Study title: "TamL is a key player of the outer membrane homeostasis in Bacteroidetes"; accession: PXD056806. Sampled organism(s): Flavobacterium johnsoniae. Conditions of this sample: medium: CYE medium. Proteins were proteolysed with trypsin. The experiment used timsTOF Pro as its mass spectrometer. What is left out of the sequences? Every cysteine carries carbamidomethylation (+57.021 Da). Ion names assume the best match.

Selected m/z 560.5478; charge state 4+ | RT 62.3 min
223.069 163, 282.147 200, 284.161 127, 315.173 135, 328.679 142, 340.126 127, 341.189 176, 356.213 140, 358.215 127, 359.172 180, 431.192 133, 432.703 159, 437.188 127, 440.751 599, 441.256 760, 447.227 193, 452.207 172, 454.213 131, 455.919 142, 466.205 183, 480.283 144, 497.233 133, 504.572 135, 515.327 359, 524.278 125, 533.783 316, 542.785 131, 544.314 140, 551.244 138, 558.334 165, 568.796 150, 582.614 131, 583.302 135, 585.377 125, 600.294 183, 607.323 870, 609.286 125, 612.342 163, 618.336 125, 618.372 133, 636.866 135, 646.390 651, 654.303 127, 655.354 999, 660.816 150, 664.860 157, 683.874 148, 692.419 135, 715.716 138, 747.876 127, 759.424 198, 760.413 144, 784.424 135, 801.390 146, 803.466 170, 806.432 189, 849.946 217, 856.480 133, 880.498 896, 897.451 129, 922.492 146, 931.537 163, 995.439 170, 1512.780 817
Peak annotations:
m/z 655.354: y5
m/z 880.498: y7
m/z 440.751: y7^2
m/z 533.783: y9^2
m/z 607.323: y10^2
m/z 1512.780: y13
m/z 806.432: y14^2
m/z 849.946: y15^2
m/z 356.213: b3
m/z 784.424: b8
m/z 747.876: y13-18^2
m/z 524.278: b5-17
m/z 431.192: FADP internal
m/z 447.227: GEIF internal
Suggested sequence: LIEQGSVGEIFADPKHELTR
Match probability: 90%
PTMs: none | Formula: C99H159N27O32 | Theoretical neutral mass: 2238.1644 Da | Precursor error: -1.0 ppm | Cleavages seen: 9 of 19 | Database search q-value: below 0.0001 | Measured neutral mass: 2238.162 Da | Order not fixed by the main ion series: L1-E3, Q4-G5, E9-I10, A12-D13, P14-K15, H16-R20